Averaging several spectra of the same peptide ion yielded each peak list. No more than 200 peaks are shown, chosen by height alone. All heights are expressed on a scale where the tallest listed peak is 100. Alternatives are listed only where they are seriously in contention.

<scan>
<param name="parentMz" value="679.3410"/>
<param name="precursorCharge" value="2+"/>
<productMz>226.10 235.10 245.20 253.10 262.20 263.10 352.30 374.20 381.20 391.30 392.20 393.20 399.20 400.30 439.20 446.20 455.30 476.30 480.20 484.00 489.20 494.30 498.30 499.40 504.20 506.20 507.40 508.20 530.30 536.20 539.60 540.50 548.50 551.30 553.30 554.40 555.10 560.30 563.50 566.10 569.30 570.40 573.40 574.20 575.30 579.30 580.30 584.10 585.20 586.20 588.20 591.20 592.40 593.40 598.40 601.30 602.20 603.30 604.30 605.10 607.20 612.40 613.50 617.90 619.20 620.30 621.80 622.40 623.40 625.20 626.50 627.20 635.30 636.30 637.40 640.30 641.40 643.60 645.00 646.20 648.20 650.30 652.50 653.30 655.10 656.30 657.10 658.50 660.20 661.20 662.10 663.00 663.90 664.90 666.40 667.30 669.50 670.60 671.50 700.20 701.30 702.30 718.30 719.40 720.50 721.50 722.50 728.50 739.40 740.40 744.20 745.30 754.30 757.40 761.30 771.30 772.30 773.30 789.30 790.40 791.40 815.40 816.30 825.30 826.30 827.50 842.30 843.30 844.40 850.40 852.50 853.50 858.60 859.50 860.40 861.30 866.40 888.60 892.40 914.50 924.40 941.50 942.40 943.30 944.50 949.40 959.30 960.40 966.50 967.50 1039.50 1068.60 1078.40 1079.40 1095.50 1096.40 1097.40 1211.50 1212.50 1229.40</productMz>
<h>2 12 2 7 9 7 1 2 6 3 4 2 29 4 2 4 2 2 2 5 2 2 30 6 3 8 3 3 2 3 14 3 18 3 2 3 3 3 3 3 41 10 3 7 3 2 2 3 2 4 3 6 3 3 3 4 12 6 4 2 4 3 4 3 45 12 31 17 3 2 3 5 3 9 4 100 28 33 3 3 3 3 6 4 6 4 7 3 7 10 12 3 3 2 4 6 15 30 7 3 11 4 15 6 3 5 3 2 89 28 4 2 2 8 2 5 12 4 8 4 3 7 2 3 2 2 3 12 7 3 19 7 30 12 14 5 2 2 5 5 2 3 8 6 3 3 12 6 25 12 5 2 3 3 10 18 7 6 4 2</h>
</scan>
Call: DFENLVAAVHDK
Match probability: 99%
Theoretical neutral mass: 1356.6674 Da
Matched intensity: 61%
Backbone bonds with an ion: 11 of 11
Protein match: Amino acid transporter heavy chain SLC3A1 (Slc3a1, Q64319)
Position in protein: 189-200
Species: Rattus norvegicus
Order not shown by the fragments: none
Annotated peaks: 235.10: a_2, 262.20: y_2, 374.20: b_3-18, 381.20: y_3-18, 392.20: b_3, 399.20: y_3, 400.30: y_3 13C, 480.20: y_4-18, 489.20: b_4-17, 498.30: y_4, 499.40: y_4 13C, 506.20: b_4, 507.40: b_4 13C, 548.50: y_10^2, 551.30: y_5-18, 569.30: y_5, 570.40: y_5 13C, 601.30: b_5-18, 602.20: b_5-17, 603.30: b_5-17 13C, 619.20: b_5, 620.30: b_5 13C, 621.80: y_11^2, 640.30: y_6, 641.40: y_6 13C, 670.60: prec-18^2, 701.30: b_6-17, 702.30: b_6-17 13C, 718.30: b_6, 719.40: b_6 13C, 739.40: y_7, 740.40: y_7 13C, 772.30: b_7-17, 773.30: b_7-17 13C, 789.30: b_7, 790.40: b_7 13C, 843.30: b_8-17, 844.40: b_8-17 13C, 852.50: y_8, 853.50: y_8 13C, 860.40: b_8, 861.30: b_8 13C, 941.50: b_9-18, 942.40: b_9-17, 966.50: y_9, 967.50: y_9 13C, 1095.50: y_10, 1096.40: b_10, 1097.40: b_10 13C, 1211.50: b_11, 1212.50: b_11 13C

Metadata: organism=Rattus norvegicus. These are CID spectra. The fragment scans are low resolution (about ±0.5 m/z).